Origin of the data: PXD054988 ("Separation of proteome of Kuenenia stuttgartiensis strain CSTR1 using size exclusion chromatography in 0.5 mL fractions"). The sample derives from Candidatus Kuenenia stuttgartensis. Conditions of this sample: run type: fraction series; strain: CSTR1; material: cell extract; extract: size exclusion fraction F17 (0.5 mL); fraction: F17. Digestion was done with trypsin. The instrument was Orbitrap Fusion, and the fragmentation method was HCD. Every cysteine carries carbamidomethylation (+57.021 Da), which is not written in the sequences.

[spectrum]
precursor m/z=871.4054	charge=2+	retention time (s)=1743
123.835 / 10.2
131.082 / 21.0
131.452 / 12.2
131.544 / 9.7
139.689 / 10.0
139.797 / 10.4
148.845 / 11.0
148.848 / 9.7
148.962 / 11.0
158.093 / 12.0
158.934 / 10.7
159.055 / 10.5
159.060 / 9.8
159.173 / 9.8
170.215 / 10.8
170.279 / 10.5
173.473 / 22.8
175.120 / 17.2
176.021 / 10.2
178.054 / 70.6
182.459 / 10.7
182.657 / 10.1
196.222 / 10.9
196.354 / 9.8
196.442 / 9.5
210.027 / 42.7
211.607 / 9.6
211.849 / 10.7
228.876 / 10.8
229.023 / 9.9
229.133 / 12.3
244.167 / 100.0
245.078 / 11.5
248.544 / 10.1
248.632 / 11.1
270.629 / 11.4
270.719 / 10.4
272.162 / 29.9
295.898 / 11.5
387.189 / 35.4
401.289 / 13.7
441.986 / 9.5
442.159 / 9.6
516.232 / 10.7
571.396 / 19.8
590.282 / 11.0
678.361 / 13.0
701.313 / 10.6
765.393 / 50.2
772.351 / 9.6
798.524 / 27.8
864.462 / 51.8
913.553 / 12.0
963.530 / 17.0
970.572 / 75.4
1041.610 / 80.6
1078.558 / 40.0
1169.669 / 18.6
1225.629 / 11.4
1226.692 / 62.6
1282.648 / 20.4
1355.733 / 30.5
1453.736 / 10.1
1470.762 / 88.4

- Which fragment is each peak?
    158.093 y1-NH3
  175.120 y1
  442.159 b5-H2O
  678.361 y6
  765.393 y7
  864.462 y8
  963.530 y9
  1078.558 y10
  1225.629 y11
  1282.648 y12

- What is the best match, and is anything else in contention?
  #1 ADEGSGFDVVSGGELFR, probability 99%